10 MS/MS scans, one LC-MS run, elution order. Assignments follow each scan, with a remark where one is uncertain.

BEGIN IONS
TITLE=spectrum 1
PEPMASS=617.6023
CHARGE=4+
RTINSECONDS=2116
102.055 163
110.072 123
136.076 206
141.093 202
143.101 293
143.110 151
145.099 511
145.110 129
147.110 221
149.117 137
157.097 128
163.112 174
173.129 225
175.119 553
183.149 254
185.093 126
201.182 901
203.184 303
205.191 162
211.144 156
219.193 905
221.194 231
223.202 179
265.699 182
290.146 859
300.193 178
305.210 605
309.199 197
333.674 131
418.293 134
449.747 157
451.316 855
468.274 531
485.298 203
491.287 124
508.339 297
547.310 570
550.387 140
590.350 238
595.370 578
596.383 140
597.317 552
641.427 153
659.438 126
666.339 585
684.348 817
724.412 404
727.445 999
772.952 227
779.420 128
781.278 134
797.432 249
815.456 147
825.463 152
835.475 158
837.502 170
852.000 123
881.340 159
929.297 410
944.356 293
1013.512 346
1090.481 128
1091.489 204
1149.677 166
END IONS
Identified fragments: y8^2+ (727.445), y1 (451.316), b3 (684.348), tag ion (305.210), b3-H2O (666.339), y3 (595.370), b2 (597.317), b1 (468.274), y4 (724.412), b6 (1013.512), y2 (508.339), b4 (797.432), immonium Y (136.076), y8^3+ (485.298), y5 (837.502), immonium E (102.055), y10^2+ (835.475), b9^2+ (815.456), b4-H2O (779.420)
Top hit: (itraq8)-YESLTDPSK(itraq8)IESGK(itraq8) as its M+1 isotope
Certainty: firm
Molecular formula: C88[13C]21H180N25[15N]3O35
Explained intensity: 41%

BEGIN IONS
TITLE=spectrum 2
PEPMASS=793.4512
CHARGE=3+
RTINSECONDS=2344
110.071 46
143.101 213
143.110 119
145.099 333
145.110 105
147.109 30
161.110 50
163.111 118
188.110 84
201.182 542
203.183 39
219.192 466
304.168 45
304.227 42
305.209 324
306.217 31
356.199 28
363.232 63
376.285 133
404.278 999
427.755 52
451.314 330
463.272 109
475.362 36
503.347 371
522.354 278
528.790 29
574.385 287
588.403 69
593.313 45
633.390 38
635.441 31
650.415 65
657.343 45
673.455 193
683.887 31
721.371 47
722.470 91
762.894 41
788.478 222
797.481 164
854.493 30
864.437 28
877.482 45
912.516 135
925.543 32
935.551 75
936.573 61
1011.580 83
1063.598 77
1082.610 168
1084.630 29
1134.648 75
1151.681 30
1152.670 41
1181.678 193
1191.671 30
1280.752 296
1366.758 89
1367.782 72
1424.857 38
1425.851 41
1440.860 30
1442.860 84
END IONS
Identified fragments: b1 (404.278), y1 (451.314), tag ion (305.209), y2 (522.354), a1 (376.285), b6^2+ (463.272), y4 (722.470), b3 (588.403), b4^2+ (363.232), b5^2+ (427.755), b10^2+ (721.371), immonium H (110.071), b9^2+ (657.343), b8^2+ (593.313), b11-H2O^2+ (762.894), b6 (925.543), y3 (635.441), b5 (854.493), b7^2+ (528.790)
Top hit: (itraq8)-VAIHEAMEQQTISIAK(itraq8) as its M+1 isotope
Certainty: firm
Molecular formula: C90[13C]14H177N27[15N]2O31S
Explained intensity: 34%
From protein: DNA replication licensing factor MCM5 (C7M84_000916, A0A3R7QW06)

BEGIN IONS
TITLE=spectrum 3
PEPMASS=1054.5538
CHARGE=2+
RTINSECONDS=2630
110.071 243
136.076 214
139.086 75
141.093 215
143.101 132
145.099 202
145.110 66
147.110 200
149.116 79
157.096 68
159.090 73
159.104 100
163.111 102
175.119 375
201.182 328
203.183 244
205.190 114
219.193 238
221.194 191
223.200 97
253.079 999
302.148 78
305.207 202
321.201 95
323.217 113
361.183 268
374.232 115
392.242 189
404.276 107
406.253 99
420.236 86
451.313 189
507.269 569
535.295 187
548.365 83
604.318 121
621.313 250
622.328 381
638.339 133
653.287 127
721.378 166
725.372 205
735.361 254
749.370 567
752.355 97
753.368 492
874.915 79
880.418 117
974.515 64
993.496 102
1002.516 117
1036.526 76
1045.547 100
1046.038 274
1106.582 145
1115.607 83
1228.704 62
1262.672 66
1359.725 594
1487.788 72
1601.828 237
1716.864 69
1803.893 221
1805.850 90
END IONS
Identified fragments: y12 (1359.725), b2 (507.269), b4 (749.370), y1 (175.119), precursor-NH3^2+ (1046.038), y3 (361.183), b3 (621.313), y14 (1601.828), immonium Y (136.076), b1 (392.242), a4 (721.378), y9 (1106.582), y5 (653.287), y7 (880.418), b7 (1002.516), y8 (993.496), precursor-H2O^2+ (1045.547), y6 (752.355), b8 (1115.607), y13 (1487.788), y15 (1716.864), y11 (1262.672), a7 (974.515)
Top hit: (itraq8)-SDNQPGVLIQVYEGER
Certainty: firm
Molecular formula: C84[13C]7H146N25[15N]O31
Explained intensity: 40%

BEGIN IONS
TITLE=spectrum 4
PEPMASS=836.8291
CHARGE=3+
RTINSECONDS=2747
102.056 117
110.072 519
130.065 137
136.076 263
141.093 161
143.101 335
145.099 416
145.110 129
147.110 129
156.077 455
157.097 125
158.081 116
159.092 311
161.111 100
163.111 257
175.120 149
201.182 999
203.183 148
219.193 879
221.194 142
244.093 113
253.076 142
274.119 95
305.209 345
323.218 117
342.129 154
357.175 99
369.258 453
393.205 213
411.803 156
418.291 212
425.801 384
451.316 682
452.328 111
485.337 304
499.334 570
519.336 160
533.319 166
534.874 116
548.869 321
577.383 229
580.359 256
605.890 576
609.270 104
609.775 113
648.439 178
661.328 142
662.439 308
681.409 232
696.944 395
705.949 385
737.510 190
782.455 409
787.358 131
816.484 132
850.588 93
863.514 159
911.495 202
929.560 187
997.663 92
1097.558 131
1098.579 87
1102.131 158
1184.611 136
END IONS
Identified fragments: y1 (451.316), b6^2+ (605.890), b3^2+ (499.334), b1^2+ (369.258), y4 (782.455), b8-H2O^2+ (696.944), b8^2+ (705.949), b2^2+ (425.801), b4^2+ (548.869), immonium W (159.092), b7^2+ (662.439), y2 (580.359), y3 (681.409), b5^2+ (577.383), y5 (911.495), b1 (737.510), b10^2+ (863.514), y7 (1184.611), y6 (1097.558), VG internal (157.097), immonium E (102.056), SW internal (274.119), b2 (850.588), b3 (997.663)
Top hit: (itraq8)-K(itraq8)LFVGGLSWETTEK(itraq8) as its M+1 isotope
Certainty: firm
Molecular formula: C95[13C]21H187N26[15N]3O31
Explained intensity: 43%

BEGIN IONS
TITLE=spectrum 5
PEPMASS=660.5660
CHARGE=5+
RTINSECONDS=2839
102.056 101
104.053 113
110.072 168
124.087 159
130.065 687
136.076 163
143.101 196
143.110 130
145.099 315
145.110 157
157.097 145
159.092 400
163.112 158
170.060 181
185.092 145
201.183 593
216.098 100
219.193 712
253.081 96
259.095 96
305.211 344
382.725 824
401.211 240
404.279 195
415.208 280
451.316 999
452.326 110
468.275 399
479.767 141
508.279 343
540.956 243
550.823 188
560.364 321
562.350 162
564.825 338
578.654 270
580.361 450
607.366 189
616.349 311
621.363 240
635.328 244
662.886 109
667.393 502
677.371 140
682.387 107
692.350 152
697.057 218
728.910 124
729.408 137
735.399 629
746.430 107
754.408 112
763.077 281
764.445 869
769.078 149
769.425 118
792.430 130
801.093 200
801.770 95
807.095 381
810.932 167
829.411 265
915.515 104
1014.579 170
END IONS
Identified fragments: y1 (451.316), y4 (764.445), y4^2+ (382.725), b14^3+ (735.399), y3 (667.393), y2 (580.361), b16^3+ (807.095), tag ion (305.211), b11^3+ (616.349), b5^2+ (415.208), b10^3+ (578.654), b5 (829.411), b3 (635.328), b9^3+ (540.956), b13^3+ (697.057), immonium H (110.072), b9^2+ (810.932), y2-H2O (562.350), b4 (692.350), b15^3+ (769.078), PS internal (185.092), PS-CO internal (157.097), y4-H2O (746.430), immonium E (102.056), TN internal (216.098)
Top hit: (itraq8)-SQDGHPFK(itraq8)DILELDTNLPSEK(itraq8) as its M+3 isotope
Certainty: good
Also possible: (itraq8)-SQDGHPFK(itraq8)DILELDTN(deam)LPSEK(itraq8) as its M+2 isotope [speculative]
The extra dalton could be deamidation or an isotope peak.
Molecular formula: C125[13C]21H235N36[15N]3O46
Explained intensity: 49%
From protein: Reticulon-like protein (C7M84_004847, A0A3R7M9D9)

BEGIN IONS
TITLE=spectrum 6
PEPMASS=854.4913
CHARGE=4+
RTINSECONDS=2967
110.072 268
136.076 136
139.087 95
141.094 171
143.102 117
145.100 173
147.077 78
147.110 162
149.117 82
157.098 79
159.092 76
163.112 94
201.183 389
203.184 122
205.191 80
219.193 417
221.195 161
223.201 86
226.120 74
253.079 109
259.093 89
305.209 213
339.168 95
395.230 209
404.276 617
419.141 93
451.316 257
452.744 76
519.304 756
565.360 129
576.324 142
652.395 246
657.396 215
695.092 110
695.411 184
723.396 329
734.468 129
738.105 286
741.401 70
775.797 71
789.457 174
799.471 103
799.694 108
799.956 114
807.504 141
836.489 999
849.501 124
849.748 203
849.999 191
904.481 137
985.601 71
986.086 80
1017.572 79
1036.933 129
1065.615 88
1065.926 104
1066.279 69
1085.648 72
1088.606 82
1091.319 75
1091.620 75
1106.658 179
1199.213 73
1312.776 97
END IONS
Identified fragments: b11^3+ (738.105), immonium H (110.072), y1 (451.316), y3 (652.395), b9^3+ (657.396), y4^2+ (395.230), precursor-NH3^4+ (849.748), precursor-NH3^4+ isotope (849.999), b11^2+ (1106.658), y4 (789.457), b6^2+ (807.504), y5 (904.481), y2 (565.360), precursor-H2O^4+ (849.501), b10^3+ (695.092), b13^3+ (799.471), b15^2+ (1312.776), y7 (1088.606), y6 (1017.572), y5^2+ (452.744), b9^2+ (985.601), b12^3+ (775.797)
Top hit: (itraq8)-K(itraq8)K(itraq8)LESDINELEIALDHSNK(itraq8) as its M+2 isotope
Certainty: tentative
Also possible: (itraq8)-K(itraq8)K(itraq8)LESDIN(deam)ELEIALDHSNK(itraq8) as its M+1 isotope [speculative]
The extra dalton could be deamidation or an isotope peak.

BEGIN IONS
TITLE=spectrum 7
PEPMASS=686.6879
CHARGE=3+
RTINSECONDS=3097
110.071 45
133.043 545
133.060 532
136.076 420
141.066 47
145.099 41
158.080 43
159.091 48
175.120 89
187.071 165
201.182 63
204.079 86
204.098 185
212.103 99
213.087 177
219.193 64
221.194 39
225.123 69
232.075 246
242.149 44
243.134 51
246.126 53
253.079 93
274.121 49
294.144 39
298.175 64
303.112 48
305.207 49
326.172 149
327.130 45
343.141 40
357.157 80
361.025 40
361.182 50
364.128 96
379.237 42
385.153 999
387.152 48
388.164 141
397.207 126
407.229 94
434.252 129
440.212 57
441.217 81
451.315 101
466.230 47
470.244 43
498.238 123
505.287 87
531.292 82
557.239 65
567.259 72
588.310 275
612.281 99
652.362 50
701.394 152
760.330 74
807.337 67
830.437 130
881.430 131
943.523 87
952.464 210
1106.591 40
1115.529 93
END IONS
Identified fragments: immonium Y (136.076), y6 (588.310), b6 (952.464), y7 (701.394), b5 (881.430), y8 (830.437), b1 (434.252), b7 (1115.529), y1 (175.120), b2 (505.287), y9 (943.523), y5 (531.292), b3 (652.362), y3 (361.182), y10 (1106.591)
Top hit: (itraq8)-EAFNN(deam)AYLELGGLGER
Certainty: fair
Also possible: (itraq8)-EAFN(deam)NAYLELGGLGER [speculative]
Too few site-determining ions to place the modification firmly.

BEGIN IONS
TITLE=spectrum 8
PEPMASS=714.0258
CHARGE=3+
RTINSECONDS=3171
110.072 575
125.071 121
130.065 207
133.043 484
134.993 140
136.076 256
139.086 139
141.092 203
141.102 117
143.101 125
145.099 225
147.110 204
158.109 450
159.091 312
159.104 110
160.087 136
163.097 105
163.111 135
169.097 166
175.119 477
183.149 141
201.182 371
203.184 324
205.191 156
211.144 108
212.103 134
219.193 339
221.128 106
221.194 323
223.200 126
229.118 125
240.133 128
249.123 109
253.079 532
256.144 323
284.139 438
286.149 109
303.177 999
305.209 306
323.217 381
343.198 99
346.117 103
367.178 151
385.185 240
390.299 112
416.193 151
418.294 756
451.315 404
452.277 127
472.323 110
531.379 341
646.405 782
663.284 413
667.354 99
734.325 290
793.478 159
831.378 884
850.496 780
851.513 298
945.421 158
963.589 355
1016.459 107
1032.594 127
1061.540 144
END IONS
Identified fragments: y2 (303.177), y8 (831.378), b3 (646.405), b5 (850.496), b1 (418.294), immonium C(cam) (133.043), y1 (175.119), y6 (663.284), b6 (963.589), b2 (531.379), y7 (734.325), b4 (793.478), y9 (945.421), y8^2+ (416.193), a1 (390.299), y2-NH3 (286.149), y10 (1016.459), C(cam)AN internal (346.117)
Top hit: (itraq8)-LIDFGLC(cam)ANPAGGMDQR as its M+1 isotope
Certainty: firm
Molecular formula: C84[13C]7H147N26[15N]O28S2
Explained intensity: 43%
From protein: non-specific serine/threonine protein kinase (C7M84_015685, A0A423SQ07)

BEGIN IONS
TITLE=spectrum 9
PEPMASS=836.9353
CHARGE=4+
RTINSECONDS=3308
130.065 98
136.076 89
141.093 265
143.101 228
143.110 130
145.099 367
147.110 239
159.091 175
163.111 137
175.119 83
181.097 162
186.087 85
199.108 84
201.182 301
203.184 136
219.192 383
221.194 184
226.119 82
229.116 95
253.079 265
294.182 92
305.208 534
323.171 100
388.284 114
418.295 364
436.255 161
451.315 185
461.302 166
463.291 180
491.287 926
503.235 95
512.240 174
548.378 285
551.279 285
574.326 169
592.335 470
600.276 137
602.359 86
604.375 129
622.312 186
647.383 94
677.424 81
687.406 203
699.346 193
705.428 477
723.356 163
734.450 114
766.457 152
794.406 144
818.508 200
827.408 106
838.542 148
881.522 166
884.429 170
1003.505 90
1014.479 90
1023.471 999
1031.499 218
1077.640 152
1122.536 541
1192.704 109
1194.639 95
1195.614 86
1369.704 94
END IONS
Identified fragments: b7 (1023.471), b8 (1122.536), b2 (551.279), y2 (548.378), PPQYNV internal (699.346), b3 (622.312), immonium W (159.091), y4 (881.522), b4 (723.356), b1 (436.255), FWK(itraq8) internal (766.457), y6-H2O (1077.640), b5 (794.406), PPQYN internal (600.276), y3 (734.450), y7 (1192.704), PPQ internal (323.171), VPP internal (294.182), immonium Y (136.076)
Top hit: (itraq8)-MDATANDVPPQYNVQGFPTIFWK(itraq8)P
Certainty: good
Molecular formula: C141[13C]14H230N36[15N]2O42S
Explained intensity: 32%
From protein: Protein disulfide-isomerase (C7M84_004883, A0A423TJ95)

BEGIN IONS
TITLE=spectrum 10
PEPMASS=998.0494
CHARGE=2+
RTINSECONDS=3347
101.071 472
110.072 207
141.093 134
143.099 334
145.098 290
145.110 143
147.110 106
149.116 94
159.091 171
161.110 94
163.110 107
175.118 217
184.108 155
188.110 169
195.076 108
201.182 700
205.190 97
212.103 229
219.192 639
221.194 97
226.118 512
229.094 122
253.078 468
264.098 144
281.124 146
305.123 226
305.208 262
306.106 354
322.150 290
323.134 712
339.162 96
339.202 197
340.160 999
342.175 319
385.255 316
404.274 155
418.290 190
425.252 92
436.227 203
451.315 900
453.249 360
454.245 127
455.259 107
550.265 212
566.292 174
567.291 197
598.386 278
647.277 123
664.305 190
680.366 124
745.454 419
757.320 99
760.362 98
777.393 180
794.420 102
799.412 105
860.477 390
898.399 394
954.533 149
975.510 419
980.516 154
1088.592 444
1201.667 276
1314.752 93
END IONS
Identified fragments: b3 (340.160), y1 (451.315), b3-NH3 (323.134), PQ internal (226.118), immonium Q (101.071), y6 (1088.592), y5 (975.510), y3 (745.454), y4 (860.477), b4 (453.249), LNN internal (342.175), b3-H2O (322.150), y2 (598.386), y7 (1201.667), b2 (212.103), b5-NH3 (550.265), b4-NH3 (436.227), PQL internal (339.202), b5 (567.291), b6-NH3 (664.305), b7-NH3 (777.393), a2 (184.108), NN internal (229.094), b2-NH3 (195.076), LNNL internal (455.259), b7 (794.420), y8 (1314.752), a4 (425.252)
Top hit: NPQLNNLLIDDFFK(itraq8)
Certainty: firm
Molecular formula: C85[13C]7H143N22[15N]O26
Explained intensity: 54%
From protein: 6-phosphogluconate dehydrogenase, decarboxylating (C7M84_002841, A0A423TPQ2)

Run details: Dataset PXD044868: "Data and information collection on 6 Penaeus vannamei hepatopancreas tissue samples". The sample is from Penaeus vannamei. Experimental condition: material: hepatopancreas; treatment: white spot syndrome virus infection; time: 12 h post infection. Protease used: trypsin. Acquisition was done on Q Exactive HF.